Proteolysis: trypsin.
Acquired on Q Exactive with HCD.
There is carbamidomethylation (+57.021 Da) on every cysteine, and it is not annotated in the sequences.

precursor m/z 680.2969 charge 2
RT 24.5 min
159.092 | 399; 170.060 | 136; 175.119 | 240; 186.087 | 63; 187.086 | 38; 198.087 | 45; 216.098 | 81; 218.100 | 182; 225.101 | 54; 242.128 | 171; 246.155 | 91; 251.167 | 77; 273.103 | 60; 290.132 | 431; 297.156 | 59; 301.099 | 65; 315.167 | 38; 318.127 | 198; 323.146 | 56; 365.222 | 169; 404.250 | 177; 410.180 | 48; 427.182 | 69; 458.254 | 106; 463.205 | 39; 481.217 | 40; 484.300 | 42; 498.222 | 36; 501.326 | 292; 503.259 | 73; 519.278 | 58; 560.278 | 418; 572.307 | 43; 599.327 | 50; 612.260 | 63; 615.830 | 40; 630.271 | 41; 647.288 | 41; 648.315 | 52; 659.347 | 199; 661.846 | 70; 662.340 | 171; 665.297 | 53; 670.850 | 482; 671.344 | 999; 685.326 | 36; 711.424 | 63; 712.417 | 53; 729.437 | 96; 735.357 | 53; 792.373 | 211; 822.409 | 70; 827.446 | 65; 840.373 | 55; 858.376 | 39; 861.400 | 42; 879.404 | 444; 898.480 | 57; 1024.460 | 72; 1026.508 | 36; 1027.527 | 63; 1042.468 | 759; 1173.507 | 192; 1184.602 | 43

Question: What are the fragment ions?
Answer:
y4: 404.250
y5 +D: 519.278
y6 +E: 648.315
y7 +S: 735.357
y8 +G: 792.373
y9 +S: 879.404
y10 +Y: 1042.468
y11 +M: 1173.507
b2 +WM: 318.127
y9-H2O: 861.400
y10-H2O: 1024.460
a2: 290.132
imm W: 159.092

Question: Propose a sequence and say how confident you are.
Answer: WMYSGSEDGTVK, 0.99

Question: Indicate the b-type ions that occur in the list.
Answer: b2.

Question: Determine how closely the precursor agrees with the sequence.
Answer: The m/z should be 680.2979 in theory, so the error is -1.5 ppm.